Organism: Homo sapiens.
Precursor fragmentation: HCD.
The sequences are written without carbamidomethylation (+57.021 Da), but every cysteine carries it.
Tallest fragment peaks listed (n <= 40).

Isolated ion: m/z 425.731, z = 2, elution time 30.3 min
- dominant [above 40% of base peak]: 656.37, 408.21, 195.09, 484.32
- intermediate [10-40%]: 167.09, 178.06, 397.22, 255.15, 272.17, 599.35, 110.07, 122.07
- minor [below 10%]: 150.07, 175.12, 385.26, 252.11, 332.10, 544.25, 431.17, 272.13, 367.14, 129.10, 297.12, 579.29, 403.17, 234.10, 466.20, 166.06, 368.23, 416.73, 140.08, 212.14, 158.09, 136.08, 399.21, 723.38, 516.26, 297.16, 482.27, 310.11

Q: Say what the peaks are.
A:
mz,ion
175.12,y_1 +R
272.17,y_2 +P
385.26,y_3 +L
484.32,y_4 +V
599.35,y_5 +D
656.37,y_6 +G
397.22,y_7^2 +H
195.09,b_2 +GH
252.11,b_3 +G
367.14,b_4 +D
466.20,b_5 +V
579.29,b_6 +L
158.09,y_1-17
255.15,y_2-17
368.23,y_3-17
234.10,b_3-18
167.09,a_2
416.73,precursor-18^2
272.13,int(GDV)
310.11,int(HGD)
110.07,immonium H

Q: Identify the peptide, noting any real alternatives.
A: GHGDVLPR
Assignment confidence: firm, 99%
Other candidates: none found

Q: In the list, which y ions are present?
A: y1, y2, y3, y4, y5, y6 and y7.